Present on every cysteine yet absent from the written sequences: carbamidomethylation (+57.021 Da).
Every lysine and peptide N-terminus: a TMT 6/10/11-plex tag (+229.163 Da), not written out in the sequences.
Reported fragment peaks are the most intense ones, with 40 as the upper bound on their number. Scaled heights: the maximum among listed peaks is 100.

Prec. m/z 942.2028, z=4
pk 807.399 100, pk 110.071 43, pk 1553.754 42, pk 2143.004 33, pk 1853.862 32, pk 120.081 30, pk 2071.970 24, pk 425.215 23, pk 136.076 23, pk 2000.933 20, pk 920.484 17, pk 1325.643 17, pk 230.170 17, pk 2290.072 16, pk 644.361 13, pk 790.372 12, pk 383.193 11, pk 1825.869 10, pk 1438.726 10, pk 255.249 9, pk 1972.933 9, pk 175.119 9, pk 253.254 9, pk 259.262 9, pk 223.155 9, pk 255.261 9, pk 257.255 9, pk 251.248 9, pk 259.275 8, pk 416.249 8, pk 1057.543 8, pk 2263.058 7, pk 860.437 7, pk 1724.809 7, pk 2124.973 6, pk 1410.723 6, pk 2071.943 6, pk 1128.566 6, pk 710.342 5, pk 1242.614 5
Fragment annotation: 175.119 [y1 +R]; 425.215 [y3 +YS]; 710.342 [y6 +GLD]; 807.399 [y7 +P]; 920.484 [y8 +I]; 1057.543 [y9 +H]; 1242.614 [y11 +NA]; 416.249 [b1 +W]; 644.361 [b3 +ID]; 860.437 [b5 +TD]; 1325.643 [b9]; 1438.726 [b10 +I]; 1553.754 [b11 +N(+0.98)]; 1724.809 [b13 +GN]; 1853.862 [b14 +E]; 2000.933 [b15 +F]; 2071.970 [b16 +A]; 2143.004 [b17 +A]; 2290.072 [b18 +F]; 790.372 [y7-NH3]; 1410.723 [a10]; 1825.869 [a14]; 1972.933 [a15]; 383.193 [internal-PGLD]; 110.071 [H immonium]; 120.081 [F immonium]; 136.076 [Y immonium]; 230.170 [tag ion]
Top hit: WIDTDRDGHIN(+0.98)GNEFAAFYANAHIPGLDYSR, 80% / WIDTDRDGHINGN(+0.98)EFAAFYANAHIPGLDYSR, 15%
Measured neutral mass: 3764.782 Da

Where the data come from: organism=Mytilus galloprovincialis. Recorded for this sample: material: oocytes; multiplexed conditions: seawater control, DMSO 1.5 M, ethylene glycol 1.5 M, each cryoprotectant with flash freezing or monitored slow freezing; fraction: 5. Protein cleavage by trypsin. Tandem mass spectra were obtained on LTQ Orbitrap Elite.